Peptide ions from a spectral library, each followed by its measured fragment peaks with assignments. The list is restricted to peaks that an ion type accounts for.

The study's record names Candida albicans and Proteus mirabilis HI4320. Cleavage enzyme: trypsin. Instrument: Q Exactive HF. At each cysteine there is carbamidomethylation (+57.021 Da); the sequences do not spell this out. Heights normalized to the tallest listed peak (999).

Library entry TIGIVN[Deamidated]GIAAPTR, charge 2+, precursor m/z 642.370
143.117 (240) [int. IG-CO]
157.133 (74) [int. IA-CO]
171.112 (146) [int. IG]
175.118 (209) [y1]
185.129 (46) [int. IA]
187.144 (999) [a2]
215.138 (370) [b2]
254.149 (54) [b3-H2O]
272.160 (528) [b3]
286.140 (52) [int. N[Deamidated]GI]
356.192 (157) [y3-NH3]
373.219 (93) [y3]
444.257 (52) [y4]
515.294 (130) [y5]
685.396 (460) [y7]
783.391 (68) [y8-NH3]
800.425 (429) [y8]
899.491 (344) [y9]
1069.596 (212) [y11]
Probability: 99%

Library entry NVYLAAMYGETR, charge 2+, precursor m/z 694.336
136.076 (673) [immonium Y]
158.093 (65) [y1-NH3]
175.118 (230) [y1]
186.124 (999) [a2]
214.118 (478) [b2]
249.159 (195) [int. YL-CO]
259.140 (66) [y2-NH3]
276.166 (203) [y2]
277.156 (127) [int. YL]
348.191 (49) [int. YLA]
377.183 (262) [b3]
462.228 (127) [y4]
625.291 (125) [y5]
756.328 (133) [y6]
827.372 (295) [y7]
898.407 (442) [y8]
1011.497 (224) [y9]
1174.562 (250) [y10]
Probability: 99%